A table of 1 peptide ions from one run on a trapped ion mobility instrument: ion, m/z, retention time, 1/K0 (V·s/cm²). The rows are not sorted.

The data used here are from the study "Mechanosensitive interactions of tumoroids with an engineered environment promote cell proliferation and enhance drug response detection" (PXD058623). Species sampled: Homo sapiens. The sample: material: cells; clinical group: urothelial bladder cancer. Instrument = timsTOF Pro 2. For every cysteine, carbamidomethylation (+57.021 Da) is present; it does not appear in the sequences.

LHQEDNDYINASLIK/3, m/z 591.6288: 23.9 min, 1/K0 0.842